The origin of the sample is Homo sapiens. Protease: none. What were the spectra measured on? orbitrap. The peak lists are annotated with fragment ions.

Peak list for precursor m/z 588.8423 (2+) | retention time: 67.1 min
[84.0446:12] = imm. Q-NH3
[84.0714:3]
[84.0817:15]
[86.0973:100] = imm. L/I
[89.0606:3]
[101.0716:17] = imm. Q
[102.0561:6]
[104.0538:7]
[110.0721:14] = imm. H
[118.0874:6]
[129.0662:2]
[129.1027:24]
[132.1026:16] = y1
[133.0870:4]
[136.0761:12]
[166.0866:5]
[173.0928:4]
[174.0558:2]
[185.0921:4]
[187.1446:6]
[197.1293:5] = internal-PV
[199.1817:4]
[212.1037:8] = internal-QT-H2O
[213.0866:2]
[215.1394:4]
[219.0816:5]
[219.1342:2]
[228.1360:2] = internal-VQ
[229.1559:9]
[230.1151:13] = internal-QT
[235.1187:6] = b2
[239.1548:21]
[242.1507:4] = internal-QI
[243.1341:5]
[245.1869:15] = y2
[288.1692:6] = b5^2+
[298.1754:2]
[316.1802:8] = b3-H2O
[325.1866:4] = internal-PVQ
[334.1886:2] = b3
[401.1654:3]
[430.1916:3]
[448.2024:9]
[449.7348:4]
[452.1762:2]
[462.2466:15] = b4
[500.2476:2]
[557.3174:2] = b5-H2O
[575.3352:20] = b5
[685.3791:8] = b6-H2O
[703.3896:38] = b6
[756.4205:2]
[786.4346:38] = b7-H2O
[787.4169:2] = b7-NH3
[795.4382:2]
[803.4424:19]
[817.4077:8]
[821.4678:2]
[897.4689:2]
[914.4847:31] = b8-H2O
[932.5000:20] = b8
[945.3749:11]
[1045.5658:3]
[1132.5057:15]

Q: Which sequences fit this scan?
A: {"HPVQIQTQLL": "99%"}

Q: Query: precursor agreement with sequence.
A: The deviation from the calculated m/z of 588.8404 is +3.2 ppm.